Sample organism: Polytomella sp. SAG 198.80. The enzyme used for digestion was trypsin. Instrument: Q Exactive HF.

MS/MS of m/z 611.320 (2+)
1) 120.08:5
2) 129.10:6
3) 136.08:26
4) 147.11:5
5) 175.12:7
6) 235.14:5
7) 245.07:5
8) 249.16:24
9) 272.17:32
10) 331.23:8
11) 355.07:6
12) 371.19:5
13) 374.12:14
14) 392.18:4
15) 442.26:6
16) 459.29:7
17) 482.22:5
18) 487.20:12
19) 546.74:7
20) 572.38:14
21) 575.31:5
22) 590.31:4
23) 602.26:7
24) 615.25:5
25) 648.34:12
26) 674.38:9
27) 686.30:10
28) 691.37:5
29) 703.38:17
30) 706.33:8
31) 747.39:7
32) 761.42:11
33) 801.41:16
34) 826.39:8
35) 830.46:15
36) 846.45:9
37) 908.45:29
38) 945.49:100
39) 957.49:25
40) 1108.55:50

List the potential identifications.
LYDEELQALK, secure, 99%

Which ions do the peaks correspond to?
945.49 → y8
1108.55 → y9
136.08 → immonium Y
249.16 → a2
830.46 → y7
572.38 → y5
374.12 → internal DEE
487.20 → internal DEEL
331.23 → y3
459.29 → y4
442.26 → y4-NH3
129.10 → y1-H2O
371.19 → internal ELQ
245.07 → internal DE
147.11 → y1
392.18 → b3

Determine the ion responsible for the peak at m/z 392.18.
The ion b3 accounts for m/z 392.18: the first 3 residues (LYD), charge 1+.